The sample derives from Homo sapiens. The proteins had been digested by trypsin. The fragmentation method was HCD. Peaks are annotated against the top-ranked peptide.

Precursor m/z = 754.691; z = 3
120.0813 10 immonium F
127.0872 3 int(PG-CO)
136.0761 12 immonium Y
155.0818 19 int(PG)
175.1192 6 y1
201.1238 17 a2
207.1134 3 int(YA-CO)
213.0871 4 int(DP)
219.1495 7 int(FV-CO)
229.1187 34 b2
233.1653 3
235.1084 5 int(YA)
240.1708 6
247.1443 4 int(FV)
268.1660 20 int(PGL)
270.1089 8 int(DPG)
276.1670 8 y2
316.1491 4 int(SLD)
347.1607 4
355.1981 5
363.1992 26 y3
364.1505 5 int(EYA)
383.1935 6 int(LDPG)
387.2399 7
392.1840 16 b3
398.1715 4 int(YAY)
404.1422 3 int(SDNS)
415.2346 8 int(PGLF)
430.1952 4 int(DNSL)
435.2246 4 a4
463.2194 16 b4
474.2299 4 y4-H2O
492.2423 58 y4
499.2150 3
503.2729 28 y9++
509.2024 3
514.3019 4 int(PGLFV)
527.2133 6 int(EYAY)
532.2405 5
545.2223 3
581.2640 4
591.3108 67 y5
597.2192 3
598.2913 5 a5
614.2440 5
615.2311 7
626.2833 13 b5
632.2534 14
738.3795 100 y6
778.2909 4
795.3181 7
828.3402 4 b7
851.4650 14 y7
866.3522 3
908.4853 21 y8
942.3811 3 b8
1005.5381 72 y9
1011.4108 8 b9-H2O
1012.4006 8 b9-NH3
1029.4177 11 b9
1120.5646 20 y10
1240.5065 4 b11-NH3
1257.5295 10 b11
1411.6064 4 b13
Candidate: VEYAYSDNSLDPGLFVESTR
Certainty: near certain
Modified residues: none | Theoretical neutral mass: 2261.0488 Da | Explained intensity: 89% | Protein match: Max-like protein X (MLX, Q9UH92) | Position in protein: 69-88 | Organism: Homo sapiens | Neutral mass: 2261.051 Da | Residues whose order the peaks leave open: V1-E2, S6-D7